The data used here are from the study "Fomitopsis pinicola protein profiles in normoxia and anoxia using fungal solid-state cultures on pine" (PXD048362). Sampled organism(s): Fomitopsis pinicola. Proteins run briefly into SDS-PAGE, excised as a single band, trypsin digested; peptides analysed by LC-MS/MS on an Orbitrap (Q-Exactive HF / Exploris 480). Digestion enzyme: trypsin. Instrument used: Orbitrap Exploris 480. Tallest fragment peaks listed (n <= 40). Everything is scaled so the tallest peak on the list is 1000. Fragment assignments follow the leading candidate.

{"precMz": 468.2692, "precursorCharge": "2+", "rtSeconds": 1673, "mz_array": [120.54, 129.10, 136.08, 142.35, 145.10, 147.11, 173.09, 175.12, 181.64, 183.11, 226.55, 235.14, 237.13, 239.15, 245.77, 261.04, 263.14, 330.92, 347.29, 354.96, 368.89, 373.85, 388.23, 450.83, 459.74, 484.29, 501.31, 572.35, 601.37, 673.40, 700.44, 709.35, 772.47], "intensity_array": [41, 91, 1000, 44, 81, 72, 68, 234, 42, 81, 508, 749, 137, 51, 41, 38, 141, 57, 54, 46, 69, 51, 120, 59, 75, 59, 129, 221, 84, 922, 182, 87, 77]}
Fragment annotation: {"136.08": "imm. Y", "145.10": "internal TA-CO", "173.09": "internal TA", "175.12": "y1", "235.14": "a2", "263.14": "b2", "388.23": "y3", "484.29": "y4-NH3", "501.31": "y4", "572.35": "y5", "673.40": "y6", "772.47": "y7"}
Proposed sequence: YVTAIVNR [almost certain, 99%]
Elemental formula: C42H70N12O12
Calculated mass: 934.5236 Da
Mass error: +0.2 ppm
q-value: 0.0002
Neutral mass: 934.524 Da
Stretches of unproven order: V6-N7